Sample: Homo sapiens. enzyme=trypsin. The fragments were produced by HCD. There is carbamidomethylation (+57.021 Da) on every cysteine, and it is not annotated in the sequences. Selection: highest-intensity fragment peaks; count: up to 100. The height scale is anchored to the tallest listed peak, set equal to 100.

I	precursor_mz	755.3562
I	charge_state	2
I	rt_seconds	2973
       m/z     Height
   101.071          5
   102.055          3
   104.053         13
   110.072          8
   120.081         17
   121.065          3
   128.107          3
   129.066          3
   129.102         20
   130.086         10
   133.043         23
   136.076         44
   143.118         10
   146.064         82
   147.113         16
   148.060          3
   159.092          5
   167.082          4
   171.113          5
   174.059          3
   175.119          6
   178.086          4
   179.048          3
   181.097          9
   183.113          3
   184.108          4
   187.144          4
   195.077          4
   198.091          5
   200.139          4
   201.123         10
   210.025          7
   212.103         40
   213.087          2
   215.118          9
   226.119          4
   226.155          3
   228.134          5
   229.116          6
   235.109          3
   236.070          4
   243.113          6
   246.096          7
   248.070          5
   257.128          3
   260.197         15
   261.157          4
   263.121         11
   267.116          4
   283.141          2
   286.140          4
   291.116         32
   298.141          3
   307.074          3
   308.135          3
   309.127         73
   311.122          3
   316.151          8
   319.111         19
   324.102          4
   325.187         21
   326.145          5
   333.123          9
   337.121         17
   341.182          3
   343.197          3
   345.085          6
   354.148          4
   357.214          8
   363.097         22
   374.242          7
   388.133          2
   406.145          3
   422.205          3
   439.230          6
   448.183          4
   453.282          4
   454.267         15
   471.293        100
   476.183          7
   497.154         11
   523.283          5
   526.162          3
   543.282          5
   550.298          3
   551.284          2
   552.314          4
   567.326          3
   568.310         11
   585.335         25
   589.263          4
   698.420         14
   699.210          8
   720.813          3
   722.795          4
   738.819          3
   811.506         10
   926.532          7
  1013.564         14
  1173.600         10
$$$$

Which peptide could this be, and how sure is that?
(ac)-MYCSDLLNPNLK - very high, 99%

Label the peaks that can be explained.
ion	m/z
y1	147.113
y2	260.197
y3	374.242
y4	471.293
y5	585.335
y6	698.420
y7	811.506
y8	926.532
y9	1013.564
y10	1173.600
b1	174.059
b2	337.121
b3	497.154
b5	699.210
y1-H2O	129.102
y1-NH3	130.086
y3-NH3	357.214
y4-H2O	453.282
y4-NH3	454.267
y5-NH3	568.310
b2-H2O	319.111
a1	146.064
a2	309.127
internal-NP-CO	184.108
internal-LN-CO	200.139
internal-NP	212.103
internal-LN	228.134
internal-CS	248.070
internal-SDL-H2O	298.141
internal-SDL	316.151
internal-YC	324.102
internal-LNP	325.187
internal-NPN	326.145
internal-CSD-H2O	345.085
internal-CSD	363.097
internal-LNPN	439.230
internal-CSDL	476.183
internal-YCSD	526.162
Imm-M	104.053
Imm-C(cam)	133.043
Imm-Y	136.076

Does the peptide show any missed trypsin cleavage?
No.

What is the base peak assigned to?
The peak at m/z 471.293 belongs to y4, i.e. the last 4 residues (PNLK), charge 1+.

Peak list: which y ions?
y1, y2, y3, y4, y5, y6, y7, y8, y9 and y10.

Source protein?
Sperm acrosome membrane-associated protein 3 (SPACA3, Q8IXA5), residues 164 to 175.